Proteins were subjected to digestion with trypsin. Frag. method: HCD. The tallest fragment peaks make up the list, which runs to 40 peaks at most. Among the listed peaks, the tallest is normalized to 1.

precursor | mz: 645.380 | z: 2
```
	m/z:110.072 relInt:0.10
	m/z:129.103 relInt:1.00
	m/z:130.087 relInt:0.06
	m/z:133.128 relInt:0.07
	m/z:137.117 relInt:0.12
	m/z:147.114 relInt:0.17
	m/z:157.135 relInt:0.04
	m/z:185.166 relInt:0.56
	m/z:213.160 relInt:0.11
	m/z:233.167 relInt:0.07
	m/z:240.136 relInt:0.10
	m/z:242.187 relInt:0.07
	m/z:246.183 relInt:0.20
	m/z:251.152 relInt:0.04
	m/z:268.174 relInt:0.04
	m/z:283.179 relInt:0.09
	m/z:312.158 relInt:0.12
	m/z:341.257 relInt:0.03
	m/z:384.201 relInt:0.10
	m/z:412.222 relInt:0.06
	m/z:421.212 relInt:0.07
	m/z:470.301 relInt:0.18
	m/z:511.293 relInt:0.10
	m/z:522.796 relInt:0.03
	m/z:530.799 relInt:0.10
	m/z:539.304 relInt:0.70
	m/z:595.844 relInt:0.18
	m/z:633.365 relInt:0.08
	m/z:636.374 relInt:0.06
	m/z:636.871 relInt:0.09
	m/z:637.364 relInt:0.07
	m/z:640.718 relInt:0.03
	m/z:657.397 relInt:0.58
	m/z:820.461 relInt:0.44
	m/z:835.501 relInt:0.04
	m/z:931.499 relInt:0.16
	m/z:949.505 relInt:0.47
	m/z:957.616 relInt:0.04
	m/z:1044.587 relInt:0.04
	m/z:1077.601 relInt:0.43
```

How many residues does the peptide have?
Residue count: 11.

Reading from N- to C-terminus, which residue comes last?
K, lysine.

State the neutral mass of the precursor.
1288.745 Da, found by subtracting 1.00728 from the m/z and multiplying the difference by 2.

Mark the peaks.
y1 +K at 147.114; y2 +V at 246.183; y6 at 657.397; y7 +Y at 820.461; y8 +E at 949.505; y9 +K at 1077.601; y9++ at 539.304; y10++ +I at 595.844; b2 +VI at 213.160; b3 +K at 341.257; b4 +E at 470.301; b5 +Y at 633.365; b9 at 1044.587; b9++ at 522.796; y1-H2O at 129.103; y1-NH3 at 130.087; y8-H2O at 931.499; a2 at 185.166; prec-H2O++ at 636.374; prec-NH3++ at 636.871; internal IK at 242.187; internal PGK at 283.179; internal PGKE at 412.222; internal KEY at 421.212; internal PGKEV at 511.293

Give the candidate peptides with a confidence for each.
VIKEYPGKEVK
Estimated confidence: very high

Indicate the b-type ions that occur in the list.
b2, b3, b4, b5 and b9.

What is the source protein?
Exocyst complex component 1 (EXOC1, Q9NV70), residues 812 to 822.

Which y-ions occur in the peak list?
y1, y2, y6, y7, y8, y9 and y10.

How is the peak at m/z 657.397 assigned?
Ion y6 is the peak at m/z 657.397: the last 6 residues (PGKEVK), charge 1+.